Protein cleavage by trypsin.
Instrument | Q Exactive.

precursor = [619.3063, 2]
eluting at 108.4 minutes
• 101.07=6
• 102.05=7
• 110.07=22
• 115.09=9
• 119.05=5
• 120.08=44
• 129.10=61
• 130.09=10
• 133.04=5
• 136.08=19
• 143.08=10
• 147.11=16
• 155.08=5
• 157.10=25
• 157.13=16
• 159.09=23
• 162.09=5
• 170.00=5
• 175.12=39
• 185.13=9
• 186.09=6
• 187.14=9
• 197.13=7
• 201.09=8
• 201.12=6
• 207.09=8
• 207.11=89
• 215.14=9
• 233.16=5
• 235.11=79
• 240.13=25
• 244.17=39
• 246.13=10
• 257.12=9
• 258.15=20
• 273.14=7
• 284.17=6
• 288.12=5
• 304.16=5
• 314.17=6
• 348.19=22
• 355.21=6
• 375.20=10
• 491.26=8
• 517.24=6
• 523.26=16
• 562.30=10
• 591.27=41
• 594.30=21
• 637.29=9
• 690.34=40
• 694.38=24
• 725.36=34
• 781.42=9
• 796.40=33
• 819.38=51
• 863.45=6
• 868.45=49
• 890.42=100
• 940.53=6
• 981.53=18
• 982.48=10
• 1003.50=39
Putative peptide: SFLAEVSEAER, high, 99%
Mods: none
Formula: C53H84N14O20
Calculated monoisotopic mass: 1236.5986 Da
Precursor mass error: -0.5 ppm
Share of listed intensity explained: 48%
Backbone bonds with an ion: 8 of 10
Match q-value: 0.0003
Precursor neutral mass: 1236.598 Da
Stretches of unproven order: S1-F2, S7-E8
Annotation:
- 175.12: y1
- 304.16: y2
- 375.20: y3
- 591.27: y5
- 690.34: y6
- 819.38: y7
- 890.42: y8
- 1003.50: y9
- 235.11: b2
- 348.19: b3
- 207.11: a2
- 157.13: internal LA-CO
- 185.13: internal LA
- 201.09: internal AE
- 288.12: internal SEA
- 314.17: internal LAE
- 102.05: immonium E
- 120.08: immonium F